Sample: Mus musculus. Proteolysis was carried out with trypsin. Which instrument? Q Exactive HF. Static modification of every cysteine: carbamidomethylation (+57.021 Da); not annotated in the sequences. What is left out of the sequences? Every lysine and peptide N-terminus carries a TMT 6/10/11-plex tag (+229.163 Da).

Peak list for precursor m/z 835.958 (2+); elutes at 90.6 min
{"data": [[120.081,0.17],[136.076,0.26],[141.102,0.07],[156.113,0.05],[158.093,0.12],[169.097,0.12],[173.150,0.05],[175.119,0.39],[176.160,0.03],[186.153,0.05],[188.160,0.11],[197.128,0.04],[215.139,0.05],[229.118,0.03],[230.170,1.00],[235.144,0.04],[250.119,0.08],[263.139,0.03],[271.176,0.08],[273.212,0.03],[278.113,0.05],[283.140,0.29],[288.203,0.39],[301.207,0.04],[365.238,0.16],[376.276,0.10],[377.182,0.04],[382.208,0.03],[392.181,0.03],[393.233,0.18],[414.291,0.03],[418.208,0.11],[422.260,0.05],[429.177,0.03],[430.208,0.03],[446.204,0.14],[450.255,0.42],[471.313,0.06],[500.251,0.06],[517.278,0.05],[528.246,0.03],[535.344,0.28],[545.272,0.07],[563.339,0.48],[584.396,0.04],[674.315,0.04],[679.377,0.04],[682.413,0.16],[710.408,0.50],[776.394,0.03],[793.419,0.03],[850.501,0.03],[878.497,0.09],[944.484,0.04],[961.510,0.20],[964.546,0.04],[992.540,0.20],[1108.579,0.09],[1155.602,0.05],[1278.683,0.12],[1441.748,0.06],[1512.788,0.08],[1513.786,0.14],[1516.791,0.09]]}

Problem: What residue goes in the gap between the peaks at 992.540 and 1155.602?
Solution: Taking the difference yields 163.062, in agreement with tyrosine (Y), residue mass 163.063.

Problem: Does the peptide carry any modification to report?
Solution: No, there is none to report.

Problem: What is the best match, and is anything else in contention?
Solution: {"YGLFPANYVELR": 0.99}

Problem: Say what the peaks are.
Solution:
  120.08 immonium F
  136.08 immonium Y
  141.10 int PA-CO
  158.09 y1-NH3
  169.10 int PA
  175.12 y1
  229.12 int VE
  230.17 intact tag
  235.14 int YV-CO
  250.12 int NY-CO
  263.14 int YV
  271.18 y2-NH3
  278.11 int NY
  283.14 int PAN
  288.20 y2
  365.24 a1
  377.18 int NYV
  392.18 int YVE
  393.23 b1
  422.26 a2
  430.21 int FPAN
  446.20 int PANY
  450.26 b2
  535.34 a3
  545.27 int PANYV
  563.34 b3
  674.32 int PANYVE
  679.38 y5
  682.41 a4
  710.41 b4
  776.39 y6-NH3
  793.42 y6
  850.50 a6
  878.50 b6
  944.48 y8-NH3
  961.51 y8
  964.55 a7
  992.54 b7
  1108.58 y9
  1155.60 b8
  1278.68 y11

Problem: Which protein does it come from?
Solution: Src substrate cortactin (Cttn, Q60598), residues 534 to 545.

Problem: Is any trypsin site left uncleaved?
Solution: The peptide contains none.

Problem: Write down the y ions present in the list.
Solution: y1, y2, y5, y6, y8, y9 and y11.

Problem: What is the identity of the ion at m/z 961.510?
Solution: The ion y8 accounts for m/z 961.510: the last 8 residues (PANYVELR), charge 1+.